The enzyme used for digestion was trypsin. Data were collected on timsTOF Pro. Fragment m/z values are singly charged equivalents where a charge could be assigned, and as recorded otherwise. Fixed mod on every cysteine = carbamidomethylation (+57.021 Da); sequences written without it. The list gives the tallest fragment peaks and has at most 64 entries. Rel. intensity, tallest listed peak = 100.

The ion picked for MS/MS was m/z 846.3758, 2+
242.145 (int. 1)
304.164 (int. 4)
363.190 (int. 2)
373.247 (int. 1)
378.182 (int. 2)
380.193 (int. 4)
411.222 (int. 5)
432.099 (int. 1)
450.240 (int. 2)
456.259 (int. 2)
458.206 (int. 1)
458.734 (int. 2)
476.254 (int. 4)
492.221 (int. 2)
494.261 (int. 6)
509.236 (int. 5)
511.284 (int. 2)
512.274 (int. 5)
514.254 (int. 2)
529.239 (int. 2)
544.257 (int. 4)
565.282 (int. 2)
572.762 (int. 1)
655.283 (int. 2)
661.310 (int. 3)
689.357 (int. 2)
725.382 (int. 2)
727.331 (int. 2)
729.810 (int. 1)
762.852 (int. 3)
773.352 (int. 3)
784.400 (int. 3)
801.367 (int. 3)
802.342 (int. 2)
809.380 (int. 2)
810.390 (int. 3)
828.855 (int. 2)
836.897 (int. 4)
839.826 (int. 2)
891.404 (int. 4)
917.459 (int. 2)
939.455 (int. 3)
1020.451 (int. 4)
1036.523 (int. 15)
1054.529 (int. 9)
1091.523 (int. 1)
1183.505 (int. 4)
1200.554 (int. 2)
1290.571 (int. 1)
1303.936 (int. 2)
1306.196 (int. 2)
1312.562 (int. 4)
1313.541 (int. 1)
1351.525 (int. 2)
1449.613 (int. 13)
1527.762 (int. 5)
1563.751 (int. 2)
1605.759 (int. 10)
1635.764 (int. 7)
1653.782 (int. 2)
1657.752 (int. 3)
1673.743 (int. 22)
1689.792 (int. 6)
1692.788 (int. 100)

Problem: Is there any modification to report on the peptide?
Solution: Yes. To be listed: deamidation on Q1.

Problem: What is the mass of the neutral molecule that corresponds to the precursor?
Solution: The value is 1690.737 Da, the product of (m/z − 1.00728) and 2.

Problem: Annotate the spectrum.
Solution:
  304.164 y2
  380.193 b3
  509.236 b4
  572.762 b9++
  655.283 b5-NH3
  661.310 y5
  891.404 y7
  1020.451 y8
  1183.505 y9
  1312.562 y10
  1449.613 y11

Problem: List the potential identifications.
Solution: Q(+0.98)LHEYETELEDER
ID confidence: very likely, 85%

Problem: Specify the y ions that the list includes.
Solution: y2, y5, y7, y8, y9, y10 and y11.

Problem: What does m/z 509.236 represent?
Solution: For m/z 509.236, the assignment is b4: the first 4 residues (QLHE), charge 1+.

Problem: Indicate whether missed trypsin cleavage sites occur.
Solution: There are none.